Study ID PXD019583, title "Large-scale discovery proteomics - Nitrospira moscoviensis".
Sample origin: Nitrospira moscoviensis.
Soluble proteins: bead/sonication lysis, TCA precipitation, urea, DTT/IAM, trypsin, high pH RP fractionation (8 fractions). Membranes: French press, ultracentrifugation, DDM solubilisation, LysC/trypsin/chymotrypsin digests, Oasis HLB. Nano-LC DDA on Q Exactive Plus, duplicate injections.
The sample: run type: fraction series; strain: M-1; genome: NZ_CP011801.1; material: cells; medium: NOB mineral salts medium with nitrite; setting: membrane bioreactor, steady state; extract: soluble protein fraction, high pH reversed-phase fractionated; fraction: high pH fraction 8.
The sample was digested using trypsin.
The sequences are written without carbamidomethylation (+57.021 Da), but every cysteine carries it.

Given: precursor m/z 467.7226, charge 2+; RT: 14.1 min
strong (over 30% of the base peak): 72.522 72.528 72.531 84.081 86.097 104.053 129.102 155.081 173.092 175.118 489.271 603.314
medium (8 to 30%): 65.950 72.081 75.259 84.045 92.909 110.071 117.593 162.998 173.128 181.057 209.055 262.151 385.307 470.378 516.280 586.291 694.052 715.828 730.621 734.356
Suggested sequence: EAMNNLSR [0.99]
Mods: none
Intensity explained: 42%
Cleavages seen: 5 of 7
Source protein: Magnesium transport protein CorA (corA, A0A0K2GKM9)
Taxon: Nitrospira moscoviensis
Measured neutral mass: 933.431 Da
Order not shown by the fragments: E1-A2, N5-L6
Annotated peaks: 84.045 imm. E-H2O, 86.097 imm. L/I, 104.053 imm. M, 173.092 a2, 175.118 y1, 262.151 y2, 489.271 y4, 586.291 y5-NH3, 603.314 y5, 734.356 y6